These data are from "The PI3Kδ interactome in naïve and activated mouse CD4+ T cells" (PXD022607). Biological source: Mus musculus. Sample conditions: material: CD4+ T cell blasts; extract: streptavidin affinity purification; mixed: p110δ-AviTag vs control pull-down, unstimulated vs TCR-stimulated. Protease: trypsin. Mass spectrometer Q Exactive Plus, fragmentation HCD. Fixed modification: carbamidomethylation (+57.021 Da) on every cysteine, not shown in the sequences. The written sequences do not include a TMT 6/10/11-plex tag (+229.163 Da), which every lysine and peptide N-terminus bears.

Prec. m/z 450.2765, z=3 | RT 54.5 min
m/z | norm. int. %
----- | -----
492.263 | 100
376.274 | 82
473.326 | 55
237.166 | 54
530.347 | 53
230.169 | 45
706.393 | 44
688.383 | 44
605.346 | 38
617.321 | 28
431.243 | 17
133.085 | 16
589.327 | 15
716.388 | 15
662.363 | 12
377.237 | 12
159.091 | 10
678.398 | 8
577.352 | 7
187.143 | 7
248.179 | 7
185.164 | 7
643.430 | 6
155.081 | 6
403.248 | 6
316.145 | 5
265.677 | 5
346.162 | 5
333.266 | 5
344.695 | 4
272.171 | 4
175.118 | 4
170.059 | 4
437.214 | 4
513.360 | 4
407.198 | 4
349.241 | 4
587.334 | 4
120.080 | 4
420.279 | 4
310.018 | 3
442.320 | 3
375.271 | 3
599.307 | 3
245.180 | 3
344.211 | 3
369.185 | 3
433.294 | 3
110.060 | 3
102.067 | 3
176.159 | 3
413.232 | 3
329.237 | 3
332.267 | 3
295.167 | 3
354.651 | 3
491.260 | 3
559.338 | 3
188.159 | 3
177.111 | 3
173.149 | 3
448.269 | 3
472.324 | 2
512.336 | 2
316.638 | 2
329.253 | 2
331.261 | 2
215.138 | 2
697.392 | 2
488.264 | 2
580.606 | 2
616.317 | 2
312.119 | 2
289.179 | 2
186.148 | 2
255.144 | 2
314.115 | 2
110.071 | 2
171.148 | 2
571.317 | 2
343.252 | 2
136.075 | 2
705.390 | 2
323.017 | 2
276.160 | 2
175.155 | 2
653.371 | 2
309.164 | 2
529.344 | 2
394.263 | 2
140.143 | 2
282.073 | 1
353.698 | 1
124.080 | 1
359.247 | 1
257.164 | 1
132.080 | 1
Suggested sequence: FDITIGPK
Posterior probability: 99%
PTMs: only the fixed ones; Formula: C58[13C]8H107N11[15N]2O16; Error: -6.7 ppm; Organism: Mus musculus; Residues whose order the peaks leave open: none
Fragment ions: 120.08 imm F, 155.08 GP internal, 187.14 IT-CO internal, 215.14 IT internal, 230.17 intact tag, 237.17 y2++, 257.16 y3-NH3++, 265.68 y3++, 349.24 a1, 359.25 y1-NH3, 376.27 y1, 377.24 b1, 420.28 y6-H2O++, 473.33 y2, 492.26 b2, 512.34 y3-H2O, 530.35 y3, 577.35 a3, 587.33 b3-H2O, 605.35 b3, 643.43 y4, 678.40 a4, 688.38 b4-H2O, 706.39 b4